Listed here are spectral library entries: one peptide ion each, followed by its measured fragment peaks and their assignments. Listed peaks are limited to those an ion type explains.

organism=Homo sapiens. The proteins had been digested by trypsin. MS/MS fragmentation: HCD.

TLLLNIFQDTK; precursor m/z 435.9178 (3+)
(120.08 100%) (immonium F)|(129.10 26%) (y1-H2O)|(130.09 9%) (y1-NH3)|(147.11 11%) (y1)|
(187.14 78%) (a2)|(199.18 27%) (int(LL-CO))|(200.14 3%) (int(LN-CO))|(215.14 49%) (b2)|
(216.10 3%) (int(QD-CO))|(227.18 17%) (int(LL))|(228.13 9%) (int(LN))|(230.15 11%) (y2-H2O)|
(244.09 7%) (int(QD))|(248.16 54%) (y2)|(276.13 7%) (int(FQ))|(310.21 7%) (b3-H2O)|
(327.13 4%) (int(QDT-H2O))|(328.22 24%) (b3)|(341.22 13%) (int(LLN))|(345.14 2%) (int(QDT))|
(363.19 14%) (y3)|(391.16 7%) (int(FQD))|(441.30 6%) (b4)|(473.24 18%) (y4-H2O)|
(474.22 24%) (y4-NH3)|(491.25 12%) (y4)|(537.34 3%) (b5-H2O)|(538.33 3%) (b5-NH3)|
(555.35 5%) (b5)|(638.31 30%) (y5)|(865.43 3%) (y7)
Certainty: 99%

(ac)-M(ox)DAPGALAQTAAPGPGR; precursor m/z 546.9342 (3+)
(155.08 14%) (int(PG))|(162.06 7%) (a1)|(172.11 3%) (int(AQ-CO))|(175.12 7%) (y1)|
(185.13 3%) (int(AL))|(190.05 93%) (b1)|(200.10 3%) (int(AQ))|(226.12 32%) (int(APG))|
(241.08 4%) (b2-CH4SO)|(242.13 15%) (y5^2)|(287.07 3%) (b2-H2O)|(297.15 3%) (int(APGA))|
(305.08 93%) (b2)|(312.12 3%) (b3-CH4SO)|(329.19 4%) (y3)|(339.20 19%) (int(PGAL))|
(348.12 3%) (a3)|(358.11 3%) (b3-H2O)|(376.12 29%) (b3)|(386.21 9%) (y4)|
(410.24 20%) (int(PGALA))|(466.24 10%) (y5-NH3)|(483.27 100%) (y5)|(538.30 13%) (int(PGALAQ))|
(554.30 30%) (y6)|(601.22 4%) (b6)|(623.34 13%) (y14-H2O^2)|(625.34 33%) (y7)|
(632.34 24%) (y14^2)|(726.39 38%) (y8)|(836.44 9%) (y9-H2O)|(854.45 26%) (y9)|
(907.48 7%) (y10-H2O)|(908.46 4%) (y10-NH3)|(925.48 24%) (y10)|(1038.57 8%) (y11)|
(1166.62 8%) (y13)
Certainty: 99%

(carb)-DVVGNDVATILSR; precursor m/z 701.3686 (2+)
(187.11 3%) (int(DV-CO))|(199.14 2%) (int(VV))|(215.10 3%) (int(DV))|(230.11 9%) (a2)|
(258.11 75%) (b2)|(262.15 10%) (y2)|(271.14 2%) (int(VGN))|(287.10 2%) (int(GND))|
(329.18 5%) (a3)|(339.17 3%) (b3-H2O)|(357.18 19%) (b3)|(375.23 16%) (y3)|
(386.17 8%) (int(VGND))|(414.20 5%) (b4)|(488.32 9%) (y4)|(572.82 3%) (y11^2)|
(589.37 15%) (y5)|(643.27 5%) (b6)|(660.40 38%) (y6)|(742.33 3%) (b7)|
(759.47 21%) (y7)|(874.50 17%) (y8)|(971.52 3%) (y9-NH3)|(988.54 21%) (y9)|
(1028.54 13%) (y10-NH3)|(1045.56 100%) (y10)|(1127.61 3%) (y11-NH3)|(1144.63 17%) (y11)
Certainty: 99%